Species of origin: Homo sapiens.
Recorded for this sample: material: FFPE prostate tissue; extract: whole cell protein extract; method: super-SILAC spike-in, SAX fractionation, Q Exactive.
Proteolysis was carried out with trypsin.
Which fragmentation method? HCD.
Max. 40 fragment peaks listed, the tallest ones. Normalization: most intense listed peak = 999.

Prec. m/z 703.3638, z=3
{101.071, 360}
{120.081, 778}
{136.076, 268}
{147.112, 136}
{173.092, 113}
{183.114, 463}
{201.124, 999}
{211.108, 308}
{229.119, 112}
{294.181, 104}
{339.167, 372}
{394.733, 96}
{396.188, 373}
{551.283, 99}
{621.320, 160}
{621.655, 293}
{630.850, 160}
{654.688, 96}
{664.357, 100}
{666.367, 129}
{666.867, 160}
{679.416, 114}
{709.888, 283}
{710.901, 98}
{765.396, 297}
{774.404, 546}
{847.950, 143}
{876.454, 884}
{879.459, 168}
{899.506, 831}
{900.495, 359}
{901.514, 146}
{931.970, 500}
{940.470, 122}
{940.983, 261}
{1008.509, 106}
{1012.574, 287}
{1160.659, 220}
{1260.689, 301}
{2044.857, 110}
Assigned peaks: 101.071 imm Q, 120.081 imm F, 136.076 imm Y, 147.112 y1, 173.092 internal AT, 201.124 a2, 211.108 b2-H2O, 229.119 b2, 339.167 b3-H2O, 396.188 b4-H2O, 630.850 y11 2+, 666.367 y12 2+, 666.867 y12 2+ M+1, 679.416 y6, 709.888 y13 2+, 765.396 y14-H2O 2+, 774.404 y14 2+, 847.950 y15 2+, 876.454 y16 2+, 899.506 y8, 931.970 y17-NH3 2+, 940.470 y17 2+, 1012.574 y9, 1260.689 y11
First choice: EVQGFESATFLGYFKSGLK
Match confidence: 99%
Modifications: none | Molecular formula: C99H146N22O29 | Cleavages seen: 11 of 18 | From protein: Gelsolin (GSN, P06396) | Location: 148-166